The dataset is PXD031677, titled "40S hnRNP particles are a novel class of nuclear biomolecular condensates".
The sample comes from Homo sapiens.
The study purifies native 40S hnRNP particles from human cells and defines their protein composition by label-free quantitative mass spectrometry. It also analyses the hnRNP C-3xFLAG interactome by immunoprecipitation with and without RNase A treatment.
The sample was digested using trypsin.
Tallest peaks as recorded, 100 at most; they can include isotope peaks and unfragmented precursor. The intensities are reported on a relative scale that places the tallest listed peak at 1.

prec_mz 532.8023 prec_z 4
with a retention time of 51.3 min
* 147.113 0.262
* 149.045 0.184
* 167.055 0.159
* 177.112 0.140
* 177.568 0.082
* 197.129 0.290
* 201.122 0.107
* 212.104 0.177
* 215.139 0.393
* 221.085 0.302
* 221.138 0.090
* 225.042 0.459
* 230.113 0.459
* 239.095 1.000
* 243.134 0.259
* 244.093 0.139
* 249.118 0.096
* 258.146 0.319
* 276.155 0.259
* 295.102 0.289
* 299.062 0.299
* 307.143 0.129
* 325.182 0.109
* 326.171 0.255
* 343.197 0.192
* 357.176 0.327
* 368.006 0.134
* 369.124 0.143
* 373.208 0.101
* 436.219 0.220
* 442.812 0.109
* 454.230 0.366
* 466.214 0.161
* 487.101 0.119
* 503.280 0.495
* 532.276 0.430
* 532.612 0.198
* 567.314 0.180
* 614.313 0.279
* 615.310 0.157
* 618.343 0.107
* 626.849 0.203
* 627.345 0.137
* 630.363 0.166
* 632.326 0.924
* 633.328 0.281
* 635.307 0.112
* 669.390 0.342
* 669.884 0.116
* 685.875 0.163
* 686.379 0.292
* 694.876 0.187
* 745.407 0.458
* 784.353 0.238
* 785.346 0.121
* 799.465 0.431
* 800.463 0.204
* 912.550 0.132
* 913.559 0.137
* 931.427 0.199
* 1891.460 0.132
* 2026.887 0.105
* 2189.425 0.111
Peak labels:
147.113	y1 +K
276.155	y2 +E
503.280	y4 +NL
632.326	y5 +E
745.407	y6 +L
373.208	y6(2+)
243.134	b2 +EL
258.146	y2-H2O
614.313	y5-H2O
326.171	b3-H2O
454.230	b4-H2O
567.314	b5-H2O
626.849	b11-H2O(2+)
215.139	a2
343.197	internal-LTQ
357.176	internal-LEN
633.328	y5 iso1
Sequence: ELTQIKQKVDSLLENLEK
Confidence: 0.90
Modified residues: none
Calculated mass: 2127.1787 Da
Error: +0.7 ppm
Backbone bonds with an ion: 6 of 17
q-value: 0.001